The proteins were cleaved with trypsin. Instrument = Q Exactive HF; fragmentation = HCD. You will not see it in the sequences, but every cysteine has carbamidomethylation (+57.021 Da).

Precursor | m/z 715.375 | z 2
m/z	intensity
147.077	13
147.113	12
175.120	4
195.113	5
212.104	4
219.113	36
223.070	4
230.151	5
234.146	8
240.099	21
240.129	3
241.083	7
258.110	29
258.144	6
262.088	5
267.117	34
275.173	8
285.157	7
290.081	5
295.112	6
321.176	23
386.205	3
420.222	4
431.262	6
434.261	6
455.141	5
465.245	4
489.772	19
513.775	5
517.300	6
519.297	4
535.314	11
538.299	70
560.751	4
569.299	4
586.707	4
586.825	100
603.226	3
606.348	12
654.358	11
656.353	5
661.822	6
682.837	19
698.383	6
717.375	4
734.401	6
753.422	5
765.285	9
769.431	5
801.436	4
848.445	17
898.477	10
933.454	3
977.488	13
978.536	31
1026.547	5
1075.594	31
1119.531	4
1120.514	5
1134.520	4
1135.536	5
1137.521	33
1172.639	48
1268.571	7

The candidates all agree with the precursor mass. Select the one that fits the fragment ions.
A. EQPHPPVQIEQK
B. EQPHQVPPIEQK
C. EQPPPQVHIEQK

Answer: C
In terms of matched b and y ions, the counts are 10 for A, 10 for B and 14 for C.

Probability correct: 99%
Fragment annotation: y10(2+) = 586.825, y9(2+) = 538.299, y10 = 1172.639, y9 = 1075.594, y8 = 978.536, b2 = 258.110, b2-H2O = 240.099, y8(2+) = 489.772, y1 = 147.113, y5 = 654.358, y2 = 275.173, b2-NH3 = 241.083, y2-NH3 = 258.144, y4 = 517.300, b9(2+) = 513.775, internal PPPQVH = 656.353, b9 = 1026.547, internal PP = 195.113, y6 = 753.422, internal PPPQV = 519.297, b10-H2O(2+) = 569.299, internal QPPP = 420.222, y3-H2O = 386.205
Probable co-eluting peptide: YMCENQATISSK (2+, m/z 716.32): y2 = 234.146, b2 = 295.112, y3 = 321.176, y4 = 434.261, b3 = 455.141, y6 = 606.348, y7 = 734.401, y8 = 848.445, y9 = 977.488, y10 = 1137.521, y11 = 1268.571